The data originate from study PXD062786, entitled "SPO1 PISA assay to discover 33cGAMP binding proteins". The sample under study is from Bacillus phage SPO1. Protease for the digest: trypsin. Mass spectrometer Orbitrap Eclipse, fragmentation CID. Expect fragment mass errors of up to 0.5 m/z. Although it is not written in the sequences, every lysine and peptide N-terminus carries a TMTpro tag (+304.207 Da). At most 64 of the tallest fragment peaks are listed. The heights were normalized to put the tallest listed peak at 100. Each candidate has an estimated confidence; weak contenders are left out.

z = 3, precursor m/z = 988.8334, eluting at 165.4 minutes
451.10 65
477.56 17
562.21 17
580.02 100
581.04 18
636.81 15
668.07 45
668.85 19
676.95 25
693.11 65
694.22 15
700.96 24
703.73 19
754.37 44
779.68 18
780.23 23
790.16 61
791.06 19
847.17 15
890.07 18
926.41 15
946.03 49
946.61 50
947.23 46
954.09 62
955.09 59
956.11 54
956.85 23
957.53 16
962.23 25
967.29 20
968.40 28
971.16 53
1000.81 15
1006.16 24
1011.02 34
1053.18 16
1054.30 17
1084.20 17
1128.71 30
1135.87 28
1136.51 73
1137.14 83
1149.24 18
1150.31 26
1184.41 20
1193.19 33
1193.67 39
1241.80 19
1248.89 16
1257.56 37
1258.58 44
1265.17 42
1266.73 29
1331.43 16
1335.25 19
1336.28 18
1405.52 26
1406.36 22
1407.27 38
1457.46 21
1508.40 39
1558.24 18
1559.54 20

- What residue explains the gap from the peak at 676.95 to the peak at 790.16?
  The residue matching the gap of 113.21 is leucine or isoleucine (L/I), residue mass 113.08.

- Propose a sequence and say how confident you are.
  NEEIGVGFNAATGEW[Dioxidation]VNM[Oxidation]IEK (prob. 0.85); or something unlisted (prob. 0.15)

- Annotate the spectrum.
  451.10 y1, 580.02 y2, 693.11 y3, 954.09 y5, 477.56 y5^2, 1053.18 y6, 1457.46 y9, 780.23 y10^2, 676.95 b3, 790.16 b4, 946.03 b6, 1150.31 b8, 1335.25 b10, 668.07 b10^2, 703.73 b11^2, 754.37 b12^2, 1006.16 b16^2, 1136.51 b18^2, 1193.19 b19^2, 1257.56 b20^2, 1000.81 y15-H2O^2, 847.17 b5 or b14^2, 581.04 y2 13C, 694.22 y3 13C, 791.06 b4 13C, 1336.28 b10 13C

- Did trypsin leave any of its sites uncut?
  No missed sites.

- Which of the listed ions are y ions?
  y1, y2, y3, y5, y6, y9 and y10.

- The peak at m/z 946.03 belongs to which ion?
  At m/z 946.03: b6, corresponding to the first 6 residues (NEEIGV), charge 1+.

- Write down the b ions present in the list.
  b3, b4, b6, b8, b10, b11, b12, b16, b18, b19 and b20.